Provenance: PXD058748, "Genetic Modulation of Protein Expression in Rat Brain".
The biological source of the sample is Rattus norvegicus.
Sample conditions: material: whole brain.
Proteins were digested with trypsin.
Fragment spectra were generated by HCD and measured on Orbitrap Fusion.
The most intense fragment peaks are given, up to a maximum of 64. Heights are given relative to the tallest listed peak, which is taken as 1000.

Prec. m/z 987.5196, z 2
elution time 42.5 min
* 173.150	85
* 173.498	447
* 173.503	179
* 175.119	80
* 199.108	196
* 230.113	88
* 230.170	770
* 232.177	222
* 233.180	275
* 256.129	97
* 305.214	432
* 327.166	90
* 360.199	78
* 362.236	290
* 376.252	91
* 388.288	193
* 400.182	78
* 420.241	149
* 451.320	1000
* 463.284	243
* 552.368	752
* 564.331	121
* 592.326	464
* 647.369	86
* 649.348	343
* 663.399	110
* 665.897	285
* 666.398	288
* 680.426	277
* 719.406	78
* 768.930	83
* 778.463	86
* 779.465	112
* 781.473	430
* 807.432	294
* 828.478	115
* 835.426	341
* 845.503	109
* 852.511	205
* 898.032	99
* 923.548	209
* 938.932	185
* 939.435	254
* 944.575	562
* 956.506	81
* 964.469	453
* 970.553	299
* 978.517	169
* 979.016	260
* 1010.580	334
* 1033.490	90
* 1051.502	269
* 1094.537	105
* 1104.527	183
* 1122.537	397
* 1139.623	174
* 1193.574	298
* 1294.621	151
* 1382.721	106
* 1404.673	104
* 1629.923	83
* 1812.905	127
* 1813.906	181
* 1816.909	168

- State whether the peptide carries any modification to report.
  Yes, the peptide bears a TMTpro tag on the N-terminus and a TMTpro tag on K13.

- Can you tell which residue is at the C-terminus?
  K, lysine.

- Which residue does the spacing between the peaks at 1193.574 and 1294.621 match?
  The difference is 101.047, which corresponds to threonine (T), residue mass 101.048.

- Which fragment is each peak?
  int(TQ) = 230.113, whole tag = 305.214, b1 = 362.236, y1 = 451.320, b2 = 463.284, y2 = 552.368, a3 = 564.331, b3 = 592.326, b4 = 649.348, y3-NH3 = 663.399, y3 = 680.426, y4 = 781.473, a5 = 807.432, b5 = 835.426, y5 = 852.511, y6 = 923.548, b6 = 964.469, parent-H2O 2+ = 978.517, parent-NH3 2+ = 979.016, y7 = 1010.580, b7-H2O = 1033.490, b7 = 1051.502, a8 = 1094.537, b8-H2O = 1104.527, b8 = 1122.537, y8 = 1139.623, b9 = 1193.574, b10 = 1294.621, y10 = 1382.721, b11-H2O = 1404.673

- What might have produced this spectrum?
    [TMTpro]-GTEGWESAATQTK[TMTpro]: 0.99

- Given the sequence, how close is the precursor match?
  Calculated m/z 987.5248 implies an error of -5.3 ppm.

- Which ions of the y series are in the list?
  y1, y2, y3, y4, y5, y6, y7, y8 and y10.

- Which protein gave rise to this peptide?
  Trinucleotide repeat containing adaptor 6B (Tnrc6b, A0A0G2K6R0), residues 685 to 697; it is shared, with other genes numbering 1.

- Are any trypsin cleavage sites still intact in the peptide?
  No, none.